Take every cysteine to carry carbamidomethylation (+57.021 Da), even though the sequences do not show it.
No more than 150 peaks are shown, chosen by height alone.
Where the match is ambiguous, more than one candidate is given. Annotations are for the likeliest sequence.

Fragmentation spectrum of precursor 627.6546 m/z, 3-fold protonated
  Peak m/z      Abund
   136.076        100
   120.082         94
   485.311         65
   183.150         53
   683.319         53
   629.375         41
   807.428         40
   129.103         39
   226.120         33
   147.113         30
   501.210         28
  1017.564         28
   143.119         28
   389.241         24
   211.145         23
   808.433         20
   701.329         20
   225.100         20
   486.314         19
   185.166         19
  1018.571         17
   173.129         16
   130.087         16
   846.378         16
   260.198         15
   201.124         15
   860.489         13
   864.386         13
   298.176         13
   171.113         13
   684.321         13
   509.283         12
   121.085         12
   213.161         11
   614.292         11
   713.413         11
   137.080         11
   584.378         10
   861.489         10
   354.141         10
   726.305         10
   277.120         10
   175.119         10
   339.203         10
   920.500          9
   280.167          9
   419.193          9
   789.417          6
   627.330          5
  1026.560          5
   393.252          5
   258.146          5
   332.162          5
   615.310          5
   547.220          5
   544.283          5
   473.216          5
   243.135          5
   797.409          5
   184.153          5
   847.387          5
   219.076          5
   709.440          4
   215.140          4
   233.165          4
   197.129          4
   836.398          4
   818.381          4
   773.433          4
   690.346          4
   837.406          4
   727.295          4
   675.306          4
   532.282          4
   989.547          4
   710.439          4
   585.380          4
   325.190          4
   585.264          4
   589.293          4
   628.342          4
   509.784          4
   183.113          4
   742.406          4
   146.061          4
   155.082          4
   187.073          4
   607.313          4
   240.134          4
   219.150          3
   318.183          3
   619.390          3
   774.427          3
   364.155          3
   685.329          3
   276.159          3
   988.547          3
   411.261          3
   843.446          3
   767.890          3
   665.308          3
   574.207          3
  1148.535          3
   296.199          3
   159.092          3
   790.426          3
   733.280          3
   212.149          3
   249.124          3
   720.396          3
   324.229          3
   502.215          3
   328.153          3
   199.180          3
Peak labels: 120.082 [Imm-F], 121.085 [Imm-F iso1], 129.103 [y1-H2O], 130.087 [y1-NH3], 136.076 [Imm-Y], 137.080 [Imm-Y iso1], 147.113 [y1], 159.092 [Imm-W], 173.129 [internal IS-CO], 183.113 [internal IS-H2O], 183.150 [internal PI-CO], 184.153 [internal PI-CO iso1], 201.124 [internal IS], 211.145 [internal PI], 212.149 [internal PI iso1], 215.140 [internal IE-CO], 225.100 [b2], 243.135 [internal IE], 249.124 [internal EF-CO], 258.146 [y2-H2O], 276.159 [y2], 277.120 [internal EF], 280.167 [internal PIS-H2O], 298.176 [internal PIS], 332.162 [internal LW(+31.99)], 354.141 [b3], 389.241 [y3], 411.261 [internal PISL], 419.193 [internal SLW(+31.99)], 473.216 [a4], 501.210 [b4], 502.215 [b4 iso1], 509.283 [y8^2], 509.784 [y8^2 iso1], 532.282 [internal ISLW(+31.99)], 589.293 [y4-H2O], 607.313 [y4], 614.292 [b5], 683.319 [b6-H2O], 684.321 [b6-H2O iso1], 685.329 [b6-H2O iso2], 701.329 [b6], 720.396 [y5], 789.417 [y6-H2O], 790.426 [y6-H2O iso1], 807.428 [y6], 808.433 [y6 iso1], 836.398 [a7], 837.406 [a7 iso1], 846.378 [b7-H2O], 847.387 [b7-H2O iso1], 864.386 [b7], 920.500 [y7], 1017.564 [y8], 1018.571 [y8 iso1]
Call: HSEFISYPISLW(+31.99)IEK
Confidence in the match: very likely, 90%
PTMs: dioxidation on W12 | Monoisotopic mass: 1879.9356 Da | Explained intensity: 64% | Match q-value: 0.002 | Order not shown by the fragments: H1-S2

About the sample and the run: Organism of origin: Arabidopsis thaliana. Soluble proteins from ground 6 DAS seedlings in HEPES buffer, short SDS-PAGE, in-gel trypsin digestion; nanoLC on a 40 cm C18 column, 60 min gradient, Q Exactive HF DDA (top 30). Recorded for this sample: strain: Col-0; genotype: wild type; material: seedlings (cotyledons); treatment: none (no lincomycin); time: 6 days after sowing; extract: soluble protein fraction. For digestion, trypsin was used.